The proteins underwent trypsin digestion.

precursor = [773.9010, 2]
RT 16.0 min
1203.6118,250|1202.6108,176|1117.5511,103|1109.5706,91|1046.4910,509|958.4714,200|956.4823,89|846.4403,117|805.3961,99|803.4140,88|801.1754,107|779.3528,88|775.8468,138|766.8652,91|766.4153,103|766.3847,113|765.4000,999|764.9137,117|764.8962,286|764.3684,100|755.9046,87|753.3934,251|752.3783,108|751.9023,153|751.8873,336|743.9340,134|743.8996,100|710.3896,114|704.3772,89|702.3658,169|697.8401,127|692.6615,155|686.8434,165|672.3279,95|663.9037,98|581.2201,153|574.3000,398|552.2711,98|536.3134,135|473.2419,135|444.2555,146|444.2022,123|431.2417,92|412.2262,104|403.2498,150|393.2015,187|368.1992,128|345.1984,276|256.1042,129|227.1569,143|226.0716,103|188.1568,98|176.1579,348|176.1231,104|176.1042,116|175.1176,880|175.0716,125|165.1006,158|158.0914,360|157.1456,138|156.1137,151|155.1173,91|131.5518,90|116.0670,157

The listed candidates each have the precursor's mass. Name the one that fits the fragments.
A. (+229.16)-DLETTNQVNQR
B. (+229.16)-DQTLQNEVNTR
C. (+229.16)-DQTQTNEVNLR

Candidate C: (+229.16)-DQTQTNEVNLR.

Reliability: very likely, 95%
Assignments:
- 175.1176: y1
- 1202.6108: y10
- 345.1984: b1
- 574.3000: b3
- 702.3658: b4
- 803.4140: b5
- 1046.4910: b7
- 158.0914: y1-17
- 956.4823: y8-17
- 764.8962: precursor-18^2
- 765.4000: precursor-17^2
- 176.1231: y1 isotope
- 1203.6118: y10 isotope